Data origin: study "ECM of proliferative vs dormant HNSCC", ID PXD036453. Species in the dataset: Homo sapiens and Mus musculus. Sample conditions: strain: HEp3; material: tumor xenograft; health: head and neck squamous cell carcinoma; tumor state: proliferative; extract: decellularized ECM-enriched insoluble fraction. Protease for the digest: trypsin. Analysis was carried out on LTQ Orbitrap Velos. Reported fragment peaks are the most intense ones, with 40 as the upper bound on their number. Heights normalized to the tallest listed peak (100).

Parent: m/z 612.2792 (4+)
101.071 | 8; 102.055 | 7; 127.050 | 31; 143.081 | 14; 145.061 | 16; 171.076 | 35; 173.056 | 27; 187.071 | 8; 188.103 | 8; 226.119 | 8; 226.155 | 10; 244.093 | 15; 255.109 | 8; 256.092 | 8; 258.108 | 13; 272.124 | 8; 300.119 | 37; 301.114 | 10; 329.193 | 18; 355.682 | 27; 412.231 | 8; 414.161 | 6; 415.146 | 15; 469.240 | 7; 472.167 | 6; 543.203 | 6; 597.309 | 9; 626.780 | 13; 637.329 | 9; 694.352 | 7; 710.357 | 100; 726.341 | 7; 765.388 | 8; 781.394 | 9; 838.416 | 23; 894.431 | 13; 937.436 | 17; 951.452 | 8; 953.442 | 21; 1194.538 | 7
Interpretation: GDAGPAGPKGEPGSPGEN(deam)GAPGQMGPR
How sure: 55%
Precursor neutral mass: 2445.088 Da
Fragment assignments: 101.071 -> immonium Q, 102.055 -> immonium E, 145.061 -> a2+, 173.056 -> b2+, 244.093 -> b3+, 301.114 -> b4+, 329.193 -> y3+, 937.436 -> b11+